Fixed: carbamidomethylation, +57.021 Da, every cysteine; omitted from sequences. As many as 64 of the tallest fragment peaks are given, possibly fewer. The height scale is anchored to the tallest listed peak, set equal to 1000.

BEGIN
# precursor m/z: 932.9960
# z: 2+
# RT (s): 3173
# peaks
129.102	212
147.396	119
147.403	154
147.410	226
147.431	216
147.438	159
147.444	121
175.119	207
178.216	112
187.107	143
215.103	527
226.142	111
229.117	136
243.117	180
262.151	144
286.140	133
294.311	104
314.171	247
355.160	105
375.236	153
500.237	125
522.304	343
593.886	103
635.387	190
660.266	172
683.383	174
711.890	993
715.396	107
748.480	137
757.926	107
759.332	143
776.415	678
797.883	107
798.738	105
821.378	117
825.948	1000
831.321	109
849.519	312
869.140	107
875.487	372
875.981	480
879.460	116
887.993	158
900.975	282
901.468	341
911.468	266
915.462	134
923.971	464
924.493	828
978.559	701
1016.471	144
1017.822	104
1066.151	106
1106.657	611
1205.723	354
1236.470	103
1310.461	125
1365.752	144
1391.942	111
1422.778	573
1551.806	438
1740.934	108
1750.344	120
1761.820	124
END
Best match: DVVEGCVKETLLFLSR
Confidence: almost certain
PTMs: only the fixed ones; Formula: C82H137N21O26S; Bonds covered: 15 of 15; Stretches of unproven order: none
Ion assignments:
mz,ion
175.12,y1
187.11,a2
215.10,b2
229.12,VE internal
262.15,y2
286.14,VEG internal
314.17,b3
375.24,y3
500.24,b5
522.30,y4
635.39,y5
660.27,b6
683.38,y11(2+)
711.89,y12(2+)
748.48,y6
759.33,b7
776.42,y13(2+)
825.95,y14(2+)
849.52,y7
875.49,y15(2+)
978.56,y8
1016.47,b9
1106.66,y9
1205.72,y10
1365.75,y11
1422.78,y12
1551.81,y13

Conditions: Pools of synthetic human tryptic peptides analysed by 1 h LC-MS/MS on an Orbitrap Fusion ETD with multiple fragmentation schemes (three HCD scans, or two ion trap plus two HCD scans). Conditions of this sample: run type: standard. Method used for fragmentation: HCD. Origin: chemical peptide synthesis.